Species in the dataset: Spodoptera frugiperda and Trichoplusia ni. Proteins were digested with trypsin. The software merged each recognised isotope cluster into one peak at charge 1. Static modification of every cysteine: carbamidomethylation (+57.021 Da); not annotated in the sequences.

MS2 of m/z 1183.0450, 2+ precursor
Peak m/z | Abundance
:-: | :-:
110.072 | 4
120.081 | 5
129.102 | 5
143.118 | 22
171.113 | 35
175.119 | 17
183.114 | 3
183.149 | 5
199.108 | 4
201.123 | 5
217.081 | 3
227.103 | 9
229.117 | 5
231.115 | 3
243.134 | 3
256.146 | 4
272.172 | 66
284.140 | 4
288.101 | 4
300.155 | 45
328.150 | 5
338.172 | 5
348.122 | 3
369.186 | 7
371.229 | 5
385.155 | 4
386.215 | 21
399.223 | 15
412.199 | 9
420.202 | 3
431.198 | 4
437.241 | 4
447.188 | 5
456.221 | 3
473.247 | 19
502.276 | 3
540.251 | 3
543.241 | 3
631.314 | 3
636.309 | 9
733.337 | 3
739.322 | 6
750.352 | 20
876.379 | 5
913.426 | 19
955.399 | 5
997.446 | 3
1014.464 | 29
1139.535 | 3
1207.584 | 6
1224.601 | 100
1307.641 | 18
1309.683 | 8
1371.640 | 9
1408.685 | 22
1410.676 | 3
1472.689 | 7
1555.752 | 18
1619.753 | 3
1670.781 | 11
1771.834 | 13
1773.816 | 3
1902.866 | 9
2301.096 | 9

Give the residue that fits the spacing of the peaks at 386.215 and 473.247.
Taking the difference yields 87.032, in agreement with serine (S), residue mass 87.032.

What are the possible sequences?
GLEVMTDFTM(+15.99)PITYNYSPNR - 0.99

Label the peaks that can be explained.
1224.601 [y10], 300.155 [b3], 171.113 [b2], 1014.464 [y8], 1408.685 [y12-CH4SO], 143.118 [a2], 386.215 [y3], 750.352 [y6], 473.247 [y4], 1307.641 [y11-CH4SO], 1555.752 [y13-CH4SO], 175.119 [y1], 399.223 [b4], 1771.834 [y15-CH4SO], 1670.781 [y14-CH4SO], 1902.866 [y16-CH4SO], 636.309 [y5], 1371.640 [y11], 369.186 [y3-NH3], 1472.689 [y12], 1207.584 [y10-NH3], 371.229 [a4], 120.081 [imm F], 229.117 [int. EV], 201.123 [int. EV-CO], 447.188 [int. VMTD], 631.314 [b6], 243.134 [int. LE], 217.081 [int. TD], 348.122 [int. MTD], 1619.753 [y13], 456.221 [y4-NH3], 231.115 [int. VM], 997.446 [y8-NH3]

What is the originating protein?
SFRICE_012868 (SFRICE_012868, A0A2H1X0K5, Spodoptera frugiperda), residues 142 to 161; it is shared, with other genes numbering 1.

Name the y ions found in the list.
y1, y3, y4, y5, y6, y8, y10, y11, y12 and y13.